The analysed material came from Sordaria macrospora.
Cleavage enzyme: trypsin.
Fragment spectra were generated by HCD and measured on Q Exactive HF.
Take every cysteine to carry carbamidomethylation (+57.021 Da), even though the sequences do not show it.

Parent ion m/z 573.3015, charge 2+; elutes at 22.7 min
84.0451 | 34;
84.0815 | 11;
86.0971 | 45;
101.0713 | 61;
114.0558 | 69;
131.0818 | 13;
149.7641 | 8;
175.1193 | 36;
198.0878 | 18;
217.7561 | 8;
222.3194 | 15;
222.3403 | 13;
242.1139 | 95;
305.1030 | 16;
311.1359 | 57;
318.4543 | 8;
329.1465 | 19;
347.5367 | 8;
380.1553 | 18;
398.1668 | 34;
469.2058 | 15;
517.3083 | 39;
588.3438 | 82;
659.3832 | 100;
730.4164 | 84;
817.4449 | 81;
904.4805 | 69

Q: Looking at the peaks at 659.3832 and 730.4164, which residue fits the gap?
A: Subtraction gives 71.0332, which matches the residue mass of alanine (A) (71.0371).

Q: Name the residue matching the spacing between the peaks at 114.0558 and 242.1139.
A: The gap comes to 128.0581. The residue that fits is glutamine (Q), residue mass 128.0586.

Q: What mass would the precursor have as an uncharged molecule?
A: M = (m/z − 1.00728) × 2 = 1144.588 Da.

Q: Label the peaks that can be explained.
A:
- y1, 175.1193
- y4, 517.3083
- y5, 588.3438
- y6, 659.3832
- y7, 730.4164
- y8, 817.4449
- y9, 904.4805
- b1, 114.0558
- b2, 242.1139
- b3, 329.1465
- b3-18, 311.1359
- b4-18, 398.1668
- b5-18, 469.2058
- immonium Q-17, 84.0451
- immonium L/I, 86.0971
- immonium Q, 101.0713

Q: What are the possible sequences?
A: [+42.0106]-AQSSAAATQLR
Assignment confidence: 0.99